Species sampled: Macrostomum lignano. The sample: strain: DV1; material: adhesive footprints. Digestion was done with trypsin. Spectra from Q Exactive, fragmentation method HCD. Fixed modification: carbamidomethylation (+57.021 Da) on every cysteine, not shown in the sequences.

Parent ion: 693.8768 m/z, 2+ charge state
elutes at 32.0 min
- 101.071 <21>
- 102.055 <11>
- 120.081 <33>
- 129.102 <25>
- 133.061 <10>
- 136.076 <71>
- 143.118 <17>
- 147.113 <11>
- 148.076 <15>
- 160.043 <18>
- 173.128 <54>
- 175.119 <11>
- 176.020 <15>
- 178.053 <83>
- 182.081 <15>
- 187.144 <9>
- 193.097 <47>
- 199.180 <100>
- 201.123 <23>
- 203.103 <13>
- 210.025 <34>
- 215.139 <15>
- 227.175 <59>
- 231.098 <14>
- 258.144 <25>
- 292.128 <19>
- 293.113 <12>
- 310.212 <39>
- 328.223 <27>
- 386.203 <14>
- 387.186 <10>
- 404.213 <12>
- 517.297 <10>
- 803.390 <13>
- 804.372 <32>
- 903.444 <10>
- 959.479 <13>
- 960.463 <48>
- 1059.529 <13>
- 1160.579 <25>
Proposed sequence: IITVGVGDDIQEK (very high)
Molecular formula: C60H103N15O22; Theoretical neutral mass: 1385.7402 Da; Matched intensity: 57%; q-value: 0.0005; Measured neutral mass: 1385.739 Da; Residues whose order the peaks leave open: G7-D9, Q11-E12
Identified fragments:
| m/z | ion |
|---|---|
| 147.113 | y1 |
| 404.213 | y3 |
| 517.297 | y4 |
| 804.372 | y7 |
| 903.444 | y8 |
| 960.463 | y9 |
| 1059.529 | y10 |
| 1160.579 | y11 |
| 227.175 | b2 |
| 328.223 | b3 |
| 129.102 | y1-H2O |
| 258.144 | y2-H2O |
| 386.203 | y3-H2O |
| 387.186 | y3-NH3 |
| 310.212 | b3-H2O |
| 199.180 | a2 |
| 173.128 | TV-CO internal |
| 187.144 | IT-CO internal |
| 201.123 | TV internal |
| 215.139 | IT internal |
| 101.071 | immonium Q |
| 102.055 | immonium E |